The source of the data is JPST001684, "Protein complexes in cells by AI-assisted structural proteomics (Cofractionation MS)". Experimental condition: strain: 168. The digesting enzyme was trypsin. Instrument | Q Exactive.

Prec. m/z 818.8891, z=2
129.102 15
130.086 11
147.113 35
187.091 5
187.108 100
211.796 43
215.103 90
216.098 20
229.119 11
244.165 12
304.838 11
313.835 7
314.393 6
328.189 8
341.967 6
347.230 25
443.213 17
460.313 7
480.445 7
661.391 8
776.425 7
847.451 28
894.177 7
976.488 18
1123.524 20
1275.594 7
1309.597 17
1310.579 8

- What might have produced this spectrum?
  {"DVLDAM(+15.99)EADSNISLK": 0.99}

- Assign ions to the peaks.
  y1-H2O+ at 129.102 | y1-NH3+ at 130.086 | y1+ at 147.113 | a2+ at 187.108 | b2+ at 215.103 | int. LD at 229.119 | b3+ at 328.189 | y3+ at 347.230 | b4+ at 443.213 | y4+ at 460.313 | y6+ at 661.391 | y7+ at 776.425 | y8+ at 847.451 | y9+ at 976.488 | y10+ at 1123.524 | y12+ at 1309.597

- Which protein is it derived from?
  Glycerol kinase (glpK, P18157), residues 389 to 403.

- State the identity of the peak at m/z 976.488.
  The peak at m/z 976.488 is assigned to y9+, which represents the last 9 residues (EADSNISLK), charge 1+.

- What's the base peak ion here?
  That peak, m/z 187.108, is a2+: the first 2 residues (DV), charge 1+, minus CO.